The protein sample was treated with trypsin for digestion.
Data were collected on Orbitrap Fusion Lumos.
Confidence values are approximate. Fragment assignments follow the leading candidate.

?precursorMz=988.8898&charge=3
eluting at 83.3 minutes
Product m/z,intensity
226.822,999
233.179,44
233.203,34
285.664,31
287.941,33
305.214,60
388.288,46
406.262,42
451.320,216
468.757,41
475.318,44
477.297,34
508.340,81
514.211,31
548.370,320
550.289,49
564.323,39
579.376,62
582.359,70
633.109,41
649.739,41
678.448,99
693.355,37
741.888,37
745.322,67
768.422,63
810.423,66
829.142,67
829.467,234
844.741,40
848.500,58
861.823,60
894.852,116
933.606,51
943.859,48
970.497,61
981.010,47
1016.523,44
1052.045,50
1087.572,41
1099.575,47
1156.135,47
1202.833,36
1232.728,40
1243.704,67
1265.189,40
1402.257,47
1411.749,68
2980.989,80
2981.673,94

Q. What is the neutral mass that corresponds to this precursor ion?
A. With 1.00728 as the proton mass, (m/z − 1.00728) × 3 = 2963.648 Da.

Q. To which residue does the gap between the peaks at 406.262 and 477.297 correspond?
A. The residue matching the gap of 71.035 is alanine (A), residue mass 71.037.

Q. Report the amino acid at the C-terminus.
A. Lysine, written K.

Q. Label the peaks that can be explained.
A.
y1 +K(tmtpro): 451.320
y2 +G: 508.340
y3 +A: 579.376
y4 +V: 678.448
y7 +AAI: 933.606
y10 +NNA: 1232.728
b1 +(tmtpro)-T: 406.262
b2 +A: 477.297
b3 +S: 564.323
b8: 1099.575
b11 +LAQ: 1411.749
b13^2 +AH: 810.423
b16^2 +INN: 981.010
b17^2 +A: 1016.523
b18^2 +A: 1052.045
b19^2 +A: 1087.572
whole tag: 305.214

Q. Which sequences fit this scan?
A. (tmtpro)-TASPFAGYLAQAHINNAAAIVAGK(tmtpro) [99%]